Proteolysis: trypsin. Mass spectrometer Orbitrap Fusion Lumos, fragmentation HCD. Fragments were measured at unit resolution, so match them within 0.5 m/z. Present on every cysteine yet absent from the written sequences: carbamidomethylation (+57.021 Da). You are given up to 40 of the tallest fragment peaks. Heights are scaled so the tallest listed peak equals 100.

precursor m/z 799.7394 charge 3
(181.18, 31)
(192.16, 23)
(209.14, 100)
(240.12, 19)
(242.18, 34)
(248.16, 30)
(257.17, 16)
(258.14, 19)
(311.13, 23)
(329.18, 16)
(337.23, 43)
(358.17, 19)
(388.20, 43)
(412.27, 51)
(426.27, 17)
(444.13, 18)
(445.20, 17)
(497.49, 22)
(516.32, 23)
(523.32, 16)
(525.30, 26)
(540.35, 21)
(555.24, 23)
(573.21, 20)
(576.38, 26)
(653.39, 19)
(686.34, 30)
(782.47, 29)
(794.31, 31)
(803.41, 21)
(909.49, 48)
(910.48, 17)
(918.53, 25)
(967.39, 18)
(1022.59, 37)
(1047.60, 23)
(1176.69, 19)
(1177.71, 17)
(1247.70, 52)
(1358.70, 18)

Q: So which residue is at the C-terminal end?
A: That is lysine (K).

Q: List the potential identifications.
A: AHQQTLDDLQAEEDKVNTLTK - 99%

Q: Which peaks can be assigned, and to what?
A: 181.18 a_2, 192.16 b_2-17, 209.14 b_2, 248.16 y_2, 337.23 b_3, 576.38 y_5, 803.41 y_7, 909.49 b_8, 910.48 b_8 isotope, 918.53 y_8, 967.39 y_17^2, 1022.59 b_9, 1047.60 y_9, 1176.69 y_10, 1177.71 y_10 isotope, 1247.70 y_11, 1358.70 y_12-17